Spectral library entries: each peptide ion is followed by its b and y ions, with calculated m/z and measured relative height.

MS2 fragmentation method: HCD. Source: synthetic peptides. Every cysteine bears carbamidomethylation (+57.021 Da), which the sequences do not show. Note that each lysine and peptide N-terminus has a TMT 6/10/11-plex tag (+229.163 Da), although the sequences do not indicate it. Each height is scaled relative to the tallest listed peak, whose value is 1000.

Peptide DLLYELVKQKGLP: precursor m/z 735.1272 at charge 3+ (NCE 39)
	116.071 → 120 <y1>
	345.197 → 1000 <b1>
	386.250 → 40 <y5²⁺>
	458.281 → 610 <b2>
	564.879 → 130 <y6²⁺>
	571.365 → 750 <b3>
	614.413 → 70 <y7²⁺>
	643.434 → 210 <y4>
	670.955 → 180 <y8²⁺>
	716.944 → 250 <b8²⁺>
	734.429 → 360 <b4>
	771.493 → 180 <y5>
	780.974 → 140 <b9²⁺>
	817.008 → 160 <y10²⁺>
	863.471 → 590 <b5>
	873.550 → 160 <y11²⁺>
	930.092 → 120 <y12²⁺>
	959.603 → 30 <b10²⁺>
	976.555 → 340 <b6>
	988.113 → 60 <b11²⁺>
	1075.624 → 170 <b7>
	1128.750 → 90 <y6>
	1227.819 → 40 <y7>
	1340.903 → 30 <y8>
	1432.882 → 30 <b8>

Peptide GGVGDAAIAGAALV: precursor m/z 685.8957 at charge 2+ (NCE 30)
	231.170 → 167 <y2>
	501.303 → 24 <y6>
	615.330 → 143 <b5>
	685.424 → 595 <y8>
	757.404 → 1000 <b7>
	870.488 → 381 <b8>
	871.488 → 143 <y10>
	941.525 → 143 <b9>
	998.547 → 95 <b10>
	1069.584 → 143 <b11>
	1140.621 → 191 <b12>

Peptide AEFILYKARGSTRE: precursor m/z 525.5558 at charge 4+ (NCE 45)
	148.060 → 70 <y1>
	275.135 → 30 <y5²⁺>
	301.207 → 210 <b1>
	304.162 → 30 <y2>
	388.704 → 30 <y7²⁺>
	405.209 → 30 <y3>
	430.250 → 1000 <b2>
	470.607 → 10 <y10³⁺>
	492.241 → 40 <y4>
	508.302 → 30 <y11³⁺>
	517.654 → 20 <b9³⁺>
	549.263 → 120 <y5>
	557.324 → 110 <y12³⁺>
	567.333 → 30 <y8²⁺>
	577.318 → 980 <b3>
	599.354 → 70 <b12³⁺>
	600.339 → 90 <y13³⁺>
	648.865 → 40 <y9²⁺>
	662.407 → 120 <b7²⁺>
	690.402 → 380 <b4>
	705.407 → 70 <y10²⁺>
	761.949 → 30 <y11²⁺>
	803.486 → 110 <b5>
	804.487 → 50 <b10²⁺>
	835.483 → 40 <y12²⁺>
	966.550 → 20 <b6>

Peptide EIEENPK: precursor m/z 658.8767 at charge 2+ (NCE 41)
	359.213 → 620 <b1>
	376.276 → 200 <y1>
	472.297 → 250 <b2>
	473.328 → 1000 <y2>
	587.371 → 130 <y3>
	601.339 → 370 <b3>
	716.414 → 50 <y4>
	730.382 → 360 <b4>
	844.425 → 460 <b5>
	845.457 → 140 <y5>
	958.541 → 160 <y6>

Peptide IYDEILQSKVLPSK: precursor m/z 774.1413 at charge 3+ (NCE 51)
	343.254 → 490 <b1>
	376.276 → 310 <y1>
	463.308 → 170 <y2>
	506.318 → 160 <b2>
	560.361 → 500 <y3>
	621.345 → 1000 <b3>
	673.445 → 120 <y4>
	750.387 → 730 <b4>
	772.513 → 20 <y5>
	863.471 → 270 <b5>
	976.555 → 100 <b6>
	1104.614 → 50 <b7>
	1191.646 → 20 <b8>

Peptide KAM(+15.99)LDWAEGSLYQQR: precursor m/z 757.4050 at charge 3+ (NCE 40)
	175.119 → 750 <y1>
	294.218 → 286 <b1²⁺>
	303.178 → 179 <y2>
	329.736 → 428 <b2²⁺>
	403.254 → 143 <b3²⁺>
	431.236 → 143 <y3>
	459.796 → 36 <b4²⁺>
	517.309 → 571 <b5²⁺>
	587.428 → 214 <b1>
	594.299 → 322 <y4>
	610.349 → 107 <b6²⁺>
	645.868 → 143 <b7²⁺>
	658.465 → 143 <b2>
	707.383 → 393 <y5>
	710.389 → 71 <b8²⁺>
	738.900 → 71 <b9²⁺>
	782.416 → 71 <b10²⁺>
	794.416 → 214 <y6>
	851.437 → 1000 <y7>
	980.480 → 643 <y8>
	1051.517 → 714 <y9>
	1237.596 → 929 <y10>
	1352.623 → 179 <y11>
	1465.707 → 71 <y12>

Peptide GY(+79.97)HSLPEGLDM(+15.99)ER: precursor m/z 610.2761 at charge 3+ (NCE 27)
	175.119 → 20 <y1>
	334.144 → 100 <b3²⁺>
	377.660 → 470 <b4²⁺>
	434.202 → 670 <b5²⁺>
	451.197 → 40 <y3>
	481.716 → 1000 <y8²⁺>
	482.728 → 120 <b6²⁺>
	538.258 → 60 <y9²⁺>
	547.250 → 100 <b7²⁺>
	566.224 → 40 <y4>
	575.760 → 40 <b8²⁺>
	632.302 → 20 <b9²⁺>
	667.280 → 50 <b3>
	679.308 → 20 <y5>
	689.816 → 30 <b10²⁺>
	736.329 → 170 <y6>
	754.312 → 40 <b4>
	865.372 → 60 <y7>
	867.396 → 220 <b5>
	962.425 → 560 <y8>
	1075.509 → 20 <y9>

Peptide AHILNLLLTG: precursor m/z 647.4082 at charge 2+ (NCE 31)
	177.087 → 50 <y2>
	290.171 → 30 <y3>
	389.742 → 690 <b5²⁺>
	438.266 → 40 <b2>
	446.284 → 1000 <b6²⁺>
	502.826 → 260 <b7²⁺>
	551.350 → 40 <b3>
	559.368 → 40 <b8²⁺>
	609.892 → 20 <b9²⁺>
	664.434 → 50 <b4>
	778.477 → 40 <b5>
	891.561 → 80 <b6>
	1004.645 → 70 <b7>
	1117.729 → 20 <b8>

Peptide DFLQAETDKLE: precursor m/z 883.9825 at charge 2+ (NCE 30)
	261.145 → 10 <y2>
	345.197 → 750 <b1>
	492.266 → 520 <b2>
	605.350 → 550 <b3>
	618.402 → 1000 <y3>
	733.408 → 580 <b4>
	753.914 → 520 <b9²⁺>
	804.445 → 250 <b5>
	810.456 → 610 <b10²⁺>
	834.477 → 280 <y5>
	933.488 → 240 <b6>
	963.520 → 180 <y6>
	1034.557 → 410 <y7>
	1149.562 → 440 <b8>
	1162.615 → 210 <y8>
	1275.699 → 140 <y9>
	1422.768 → 130 <y10>

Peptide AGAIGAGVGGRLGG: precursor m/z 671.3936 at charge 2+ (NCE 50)
	133.061 → 30 <y2>
	246.145 → 100 <y3>
	301.207 → 420 <b1>
	358.229 → 710 <b2>
	429.266 → 1000 <b3>
	459.267 → 60 <y5>
	516.289 → 100 <y6>
	542.350 → 320 <b4>
	599.371 → 590 <b5>
	615.357 → 30 <y7>
	670.409 → 280 <b6>
	672.379 → 50 <y8>
	727.430 → 440 <b7>
	743.416 → 40 <y9>
	800.437 → 80 <y10>
	826.498 → 30 <b8>
	913.521 → 30 <y11>
	940.541 → 20 <b10>
	1041.580 → 40 <y13>

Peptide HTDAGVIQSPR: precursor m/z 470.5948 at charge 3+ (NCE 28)
	175.119 → 30 <y1>
	184.118 → 20 <b1²⁺>
	234.642 → 40 <b2²⁺>
	244.135 → 30 <y4²⁺>
	272.172 → 80 <y2>
	292.156 → 550 <b3²⁺>
	300.677 → 220 <y5²⁺>
	327.674 → 220 <b4²⁺>
	356.185 → 990 <b5²⁺>
	359.204 → 420 <y3>
	367.229 → 110 <b1>
	405.719 → 320 <b6²⁺>
	462.261 → 50 <b7²⁺>
	468.277 → 20 <b2>
	487.262 → 1000 <y4>
	583.304 → 150 <b3>
	600.346 → 950 <y5>
	654.341 → 110 <b4>
	699.415 → 90 <y6>
	711.362 → 750 <b5>
	756.436 → 210 <y7>
	810.431 → 530 <b6>
	827.473 → 100 <y8>
	923.515 → 70 <b7>